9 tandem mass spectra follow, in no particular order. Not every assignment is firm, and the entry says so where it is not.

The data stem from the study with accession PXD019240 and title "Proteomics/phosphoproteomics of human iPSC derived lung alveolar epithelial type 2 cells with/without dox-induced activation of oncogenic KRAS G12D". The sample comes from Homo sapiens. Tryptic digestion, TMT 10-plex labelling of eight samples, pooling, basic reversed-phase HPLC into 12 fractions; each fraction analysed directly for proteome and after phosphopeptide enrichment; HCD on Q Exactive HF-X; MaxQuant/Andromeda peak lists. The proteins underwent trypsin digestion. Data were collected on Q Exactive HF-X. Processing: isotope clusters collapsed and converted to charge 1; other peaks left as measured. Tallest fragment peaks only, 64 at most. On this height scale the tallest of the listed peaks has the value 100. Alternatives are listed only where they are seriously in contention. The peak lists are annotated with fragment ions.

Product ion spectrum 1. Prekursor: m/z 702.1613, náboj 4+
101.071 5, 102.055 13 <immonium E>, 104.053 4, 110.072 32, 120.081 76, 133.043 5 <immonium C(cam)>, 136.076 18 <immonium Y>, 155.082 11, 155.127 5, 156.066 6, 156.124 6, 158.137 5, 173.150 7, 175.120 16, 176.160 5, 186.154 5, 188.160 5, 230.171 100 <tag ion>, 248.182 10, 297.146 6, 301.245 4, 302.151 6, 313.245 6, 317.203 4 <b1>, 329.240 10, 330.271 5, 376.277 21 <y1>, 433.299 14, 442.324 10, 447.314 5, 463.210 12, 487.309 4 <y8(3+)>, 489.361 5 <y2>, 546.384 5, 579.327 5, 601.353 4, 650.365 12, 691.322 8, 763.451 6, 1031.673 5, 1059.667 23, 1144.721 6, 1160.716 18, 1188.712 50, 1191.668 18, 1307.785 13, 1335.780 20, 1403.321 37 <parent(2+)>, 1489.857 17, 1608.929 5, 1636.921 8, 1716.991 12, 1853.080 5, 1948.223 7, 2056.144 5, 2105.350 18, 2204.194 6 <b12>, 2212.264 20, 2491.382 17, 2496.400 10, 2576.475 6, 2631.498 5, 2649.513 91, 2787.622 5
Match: [TMT6plex]-SYC[Carbamidomethyl]YVSK[TMT6plex]EELK[TMT6plex]ELLK[TMT6plex]
Assignment confidence: low
Other candidates: none in contention

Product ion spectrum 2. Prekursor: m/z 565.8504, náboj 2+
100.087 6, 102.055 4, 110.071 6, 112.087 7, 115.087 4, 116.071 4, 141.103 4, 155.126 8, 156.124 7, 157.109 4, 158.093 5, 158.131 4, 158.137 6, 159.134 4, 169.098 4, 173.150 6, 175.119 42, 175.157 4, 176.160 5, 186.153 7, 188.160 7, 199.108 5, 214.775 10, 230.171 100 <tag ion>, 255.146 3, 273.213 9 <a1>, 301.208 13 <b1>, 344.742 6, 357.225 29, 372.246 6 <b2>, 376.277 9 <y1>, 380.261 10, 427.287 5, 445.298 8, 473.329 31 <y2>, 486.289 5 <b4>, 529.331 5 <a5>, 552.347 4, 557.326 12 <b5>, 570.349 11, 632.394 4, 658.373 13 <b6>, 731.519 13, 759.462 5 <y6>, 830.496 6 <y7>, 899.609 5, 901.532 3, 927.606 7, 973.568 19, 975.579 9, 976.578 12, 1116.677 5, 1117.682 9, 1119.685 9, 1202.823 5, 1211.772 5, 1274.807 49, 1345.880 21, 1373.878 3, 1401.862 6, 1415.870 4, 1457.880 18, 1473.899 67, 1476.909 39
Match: [TMT6plex]-AAGGATPK[TMT6plex]
Assignment confidence: medium
Other candidates: none in contention

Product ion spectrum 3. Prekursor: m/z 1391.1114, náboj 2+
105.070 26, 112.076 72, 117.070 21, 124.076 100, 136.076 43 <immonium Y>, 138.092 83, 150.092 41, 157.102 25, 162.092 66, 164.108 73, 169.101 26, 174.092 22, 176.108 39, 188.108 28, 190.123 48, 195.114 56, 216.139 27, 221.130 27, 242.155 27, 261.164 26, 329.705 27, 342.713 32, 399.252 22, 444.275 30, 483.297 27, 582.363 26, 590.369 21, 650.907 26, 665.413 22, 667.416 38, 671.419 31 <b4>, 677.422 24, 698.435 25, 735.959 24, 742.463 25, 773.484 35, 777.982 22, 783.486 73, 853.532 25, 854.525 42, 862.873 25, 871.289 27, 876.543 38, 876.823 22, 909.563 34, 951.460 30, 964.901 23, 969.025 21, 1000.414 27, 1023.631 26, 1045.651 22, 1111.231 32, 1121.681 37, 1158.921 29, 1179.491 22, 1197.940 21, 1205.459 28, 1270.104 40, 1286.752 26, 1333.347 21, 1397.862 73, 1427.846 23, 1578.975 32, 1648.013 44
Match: [TMT6plex]-VTQLM[Oxidation]TPSDSC[Carbamidomethyl]EDTQM[Oxidation]TEYQR
Assignment confidence: low
Other candidates: none in contention

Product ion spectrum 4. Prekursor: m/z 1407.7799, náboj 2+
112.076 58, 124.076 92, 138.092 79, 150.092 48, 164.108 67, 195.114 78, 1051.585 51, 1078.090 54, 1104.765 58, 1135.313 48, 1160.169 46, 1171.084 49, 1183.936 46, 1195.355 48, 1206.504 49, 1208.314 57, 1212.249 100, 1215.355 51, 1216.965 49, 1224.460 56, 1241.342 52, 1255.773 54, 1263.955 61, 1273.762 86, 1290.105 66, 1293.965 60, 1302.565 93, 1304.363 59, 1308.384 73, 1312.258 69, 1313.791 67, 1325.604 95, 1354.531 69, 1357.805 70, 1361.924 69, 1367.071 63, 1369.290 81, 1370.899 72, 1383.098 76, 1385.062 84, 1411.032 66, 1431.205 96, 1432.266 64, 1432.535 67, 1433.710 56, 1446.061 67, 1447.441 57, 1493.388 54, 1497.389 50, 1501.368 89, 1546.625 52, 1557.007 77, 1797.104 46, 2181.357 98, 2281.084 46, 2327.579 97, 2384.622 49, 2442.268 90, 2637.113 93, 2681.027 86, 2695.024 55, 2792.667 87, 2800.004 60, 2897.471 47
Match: no reliable match

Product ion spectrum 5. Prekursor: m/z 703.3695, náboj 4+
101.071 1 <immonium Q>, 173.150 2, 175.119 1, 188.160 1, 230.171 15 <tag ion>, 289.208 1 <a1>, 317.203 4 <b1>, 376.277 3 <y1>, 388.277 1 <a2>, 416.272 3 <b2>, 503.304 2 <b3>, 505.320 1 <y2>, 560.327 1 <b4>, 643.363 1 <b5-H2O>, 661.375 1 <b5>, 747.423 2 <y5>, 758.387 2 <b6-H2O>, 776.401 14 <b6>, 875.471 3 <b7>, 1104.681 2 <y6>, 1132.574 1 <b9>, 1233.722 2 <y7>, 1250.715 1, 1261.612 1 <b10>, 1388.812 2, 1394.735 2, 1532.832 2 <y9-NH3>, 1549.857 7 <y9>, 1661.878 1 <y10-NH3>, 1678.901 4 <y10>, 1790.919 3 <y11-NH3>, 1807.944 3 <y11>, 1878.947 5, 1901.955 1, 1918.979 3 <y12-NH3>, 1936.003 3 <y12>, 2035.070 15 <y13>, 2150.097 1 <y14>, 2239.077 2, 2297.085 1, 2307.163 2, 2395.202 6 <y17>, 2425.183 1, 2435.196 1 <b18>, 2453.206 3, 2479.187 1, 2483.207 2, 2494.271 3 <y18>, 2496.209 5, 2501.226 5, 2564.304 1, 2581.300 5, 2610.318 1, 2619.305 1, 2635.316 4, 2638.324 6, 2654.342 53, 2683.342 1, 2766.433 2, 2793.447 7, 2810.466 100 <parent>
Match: [TMT6plex]-SVSGTDVQEEC[Carbamidomethyl]REK[TMT6plex]GGQEK[TMT6plex]
Assignment confidence: high
Other candidates: none in contention
Precursor error: +0.2 ppm
Matched intensity: 64%
Stretches of unproven order: C11-R12, G15-Q17

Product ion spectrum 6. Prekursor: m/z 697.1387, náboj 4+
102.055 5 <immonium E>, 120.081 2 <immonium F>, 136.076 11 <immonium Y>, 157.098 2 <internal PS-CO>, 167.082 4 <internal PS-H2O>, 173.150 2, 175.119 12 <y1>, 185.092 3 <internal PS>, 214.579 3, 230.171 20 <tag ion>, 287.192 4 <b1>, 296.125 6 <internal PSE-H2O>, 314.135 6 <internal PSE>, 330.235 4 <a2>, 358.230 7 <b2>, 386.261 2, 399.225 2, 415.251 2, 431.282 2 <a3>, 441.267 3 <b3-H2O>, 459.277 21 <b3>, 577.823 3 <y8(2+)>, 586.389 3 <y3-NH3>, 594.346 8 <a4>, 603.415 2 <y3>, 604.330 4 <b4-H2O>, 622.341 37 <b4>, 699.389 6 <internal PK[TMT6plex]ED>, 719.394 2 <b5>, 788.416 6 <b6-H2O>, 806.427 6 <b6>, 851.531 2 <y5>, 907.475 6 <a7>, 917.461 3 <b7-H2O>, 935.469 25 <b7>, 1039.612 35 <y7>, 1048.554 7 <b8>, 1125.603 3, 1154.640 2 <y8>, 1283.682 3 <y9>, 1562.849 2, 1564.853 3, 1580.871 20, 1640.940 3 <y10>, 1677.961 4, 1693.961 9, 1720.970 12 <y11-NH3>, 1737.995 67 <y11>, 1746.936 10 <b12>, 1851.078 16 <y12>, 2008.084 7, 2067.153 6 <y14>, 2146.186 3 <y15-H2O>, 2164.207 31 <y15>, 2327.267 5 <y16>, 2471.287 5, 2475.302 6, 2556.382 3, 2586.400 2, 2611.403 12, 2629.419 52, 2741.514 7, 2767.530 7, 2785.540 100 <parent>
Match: [TMT6plex]-GATYPSEIPK[TMT6plex]EDSTTFAK[TMT6plex]R
Assignment confidence: high
Other candidates: none in contention
Precursor error: -0.3 ppm
Matched intensity: 78%
Stretches of unproven order: S13-T14, T15-F16, A17-K18

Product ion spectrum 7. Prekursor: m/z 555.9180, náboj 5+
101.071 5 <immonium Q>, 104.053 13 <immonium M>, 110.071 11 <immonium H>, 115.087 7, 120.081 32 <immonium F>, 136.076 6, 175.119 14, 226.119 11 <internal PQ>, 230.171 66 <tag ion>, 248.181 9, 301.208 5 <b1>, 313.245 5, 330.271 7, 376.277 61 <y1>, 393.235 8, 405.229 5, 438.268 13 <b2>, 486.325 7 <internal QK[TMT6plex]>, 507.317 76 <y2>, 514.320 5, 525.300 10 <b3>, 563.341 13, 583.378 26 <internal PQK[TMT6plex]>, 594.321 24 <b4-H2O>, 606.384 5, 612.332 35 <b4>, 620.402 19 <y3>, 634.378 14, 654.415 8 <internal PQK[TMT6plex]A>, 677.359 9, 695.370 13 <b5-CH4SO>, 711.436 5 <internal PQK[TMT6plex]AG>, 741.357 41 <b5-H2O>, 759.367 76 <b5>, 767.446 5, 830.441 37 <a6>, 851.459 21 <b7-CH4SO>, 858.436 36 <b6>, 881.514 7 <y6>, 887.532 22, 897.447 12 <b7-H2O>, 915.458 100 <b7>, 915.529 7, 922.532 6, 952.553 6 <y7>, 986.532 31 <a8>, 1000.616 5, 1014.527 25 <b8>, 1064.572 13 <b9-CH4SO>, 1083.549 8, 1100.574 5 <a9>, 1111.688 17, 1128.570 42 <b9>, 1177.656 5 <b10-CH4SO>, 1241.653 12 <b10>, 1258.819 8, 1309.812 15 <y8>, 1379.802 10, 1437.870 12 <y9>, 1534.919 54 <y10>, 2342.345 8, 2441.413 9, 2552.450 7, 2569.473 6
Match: [TMT6plex]-AHSSM[Oxidation]VGVNLPQK[TMT6plex]AGGFLMK[TMT6plex]
Assignment confidence: high
Other candidates: none in contention
Precursor error: -0.3 ppm
Matched intensity: 82%
Stretches of unproven order: G15-F17

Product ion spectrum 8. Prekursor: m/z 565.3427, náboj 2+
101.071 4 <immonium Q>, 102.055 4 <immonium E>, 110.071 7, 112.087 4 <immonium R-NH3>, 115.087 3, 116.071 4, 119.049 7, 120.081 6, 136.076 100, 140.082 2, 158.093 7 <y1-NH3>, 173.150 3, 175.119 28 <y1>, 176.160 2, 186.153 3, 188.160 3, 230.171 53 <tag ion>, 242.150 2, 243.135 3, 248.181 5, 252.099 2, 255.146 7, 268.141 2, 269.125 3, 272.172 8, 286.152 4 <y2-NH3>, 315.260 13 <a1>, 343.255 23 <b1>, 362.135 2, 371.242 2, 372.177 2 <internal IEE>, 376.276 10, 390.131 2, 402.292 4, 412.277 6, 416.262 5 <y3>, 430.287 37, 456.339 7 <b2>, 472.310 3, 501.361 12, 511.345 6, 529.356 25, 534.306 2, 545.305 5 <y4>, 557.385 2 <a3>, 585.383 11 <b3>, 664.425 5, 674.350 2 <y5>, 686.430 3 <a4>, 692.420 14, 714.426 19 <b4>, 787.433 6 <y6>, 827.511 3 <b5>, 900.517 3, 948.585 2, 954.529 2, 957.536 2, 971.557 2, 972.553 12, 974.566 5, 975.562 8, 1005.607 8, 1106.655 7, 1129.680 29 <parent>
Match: [TMT6plex]-LIEELQR
Assignment confidence: medium
Other candidates: [TMT6plex]-LLEELQR [very low]
The I/L forms fit the peaks equally well.

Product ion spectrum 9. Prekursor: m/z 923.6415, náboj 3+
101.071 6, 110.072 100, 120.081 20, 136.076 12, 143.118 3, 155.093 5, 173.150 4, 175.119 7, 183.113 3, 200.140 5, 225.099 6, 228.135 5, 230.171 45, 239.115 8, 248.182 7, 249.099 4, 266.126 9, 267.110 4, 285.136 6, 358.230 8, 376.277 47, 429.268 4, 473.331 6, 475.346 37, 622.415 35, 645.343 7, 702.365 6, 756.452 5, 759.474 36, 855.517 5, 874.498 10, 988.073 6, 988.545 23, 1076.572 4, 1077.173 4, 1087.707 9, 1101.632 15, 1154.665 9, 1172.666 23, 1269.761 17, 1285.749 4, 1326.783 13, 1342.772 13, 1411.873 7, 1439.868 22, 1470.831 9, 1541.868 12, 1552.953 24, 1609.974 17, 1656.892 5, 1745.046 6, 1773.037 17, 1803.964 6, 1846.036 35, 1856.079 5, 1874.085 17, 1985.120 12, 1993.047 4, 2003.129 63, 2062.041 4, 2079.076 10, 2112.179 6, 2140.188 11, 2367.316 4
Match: not identified